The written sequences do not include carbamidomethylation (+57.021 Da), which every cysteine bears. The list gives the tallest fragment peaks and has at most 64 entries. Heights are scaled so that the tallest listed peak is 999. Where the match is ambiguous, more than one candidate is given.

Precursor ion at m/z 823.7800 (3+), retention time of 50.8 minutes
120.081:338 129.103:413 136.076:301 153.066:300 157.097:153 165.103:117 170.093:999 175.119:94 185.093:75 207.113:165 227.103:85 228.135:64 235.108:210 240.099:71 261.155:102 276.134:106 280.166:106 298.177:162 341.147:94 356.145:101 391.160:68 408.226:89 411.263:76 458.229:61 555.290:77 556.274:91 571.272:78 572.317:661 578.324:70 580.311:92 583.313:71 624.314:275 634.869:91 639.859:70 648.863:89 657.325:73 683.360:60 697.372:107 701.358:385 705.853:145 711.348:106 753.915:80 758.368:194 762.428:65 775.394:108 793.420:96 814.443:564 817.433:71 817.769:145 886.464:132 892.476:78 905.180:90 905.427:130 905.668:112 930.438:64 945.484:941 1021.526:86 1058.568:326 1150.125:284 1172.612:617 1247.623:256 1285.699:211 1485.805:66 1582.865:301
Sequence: [+42.0106]-QSLADTTKPSLINIMIEPQATR (fairly high, 90%)
Modifications: acetylation on the N-terminus; Precursor error: +9.6 ppm; Bonds covered: 11 of 21; Source protein: 2-hydroxyacyl-CoA lyase 1 (HACL1, Q9UJ83); Protein positions: 544-565; Measured neutral mass: 2468.318 Da; Order not fixed by the main ion series: S2-K8, S10-L11, P18-T21
Assigned peaks: 945.48 -> y8 | 572.32 -> y5 | 1172.61 -> y10 | 814.44 -> y7 | 701.36 -> y6 | 1058.57 -> y9 | 1582.87 -> y14 | 1150.13 -> y21^2 | 1285.70 -> y11 | 298.18 -> int. PSL | 157.10 -> int. PS-28 | 817.77 -> parent-18^3 | 165.10 -> y3-18^2 | 697.37 -> b13-18^2 | 280.17 -> int. PSL-18 | 175.12 -> y1 | 227.10 -> int. EP | 753.92 -> b14-18^2 | 555.29 -> y5-17 | 411.26 -> int. PSLI | 185.09 -> int. PS | 240.10 -> b2-18 | 1485.81 -> y13 | 228.14 -> int. IN

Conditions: The origin of the sample is Homo sapiens. The enzyme used for digestion was trypsin. Fragmentation by HCD.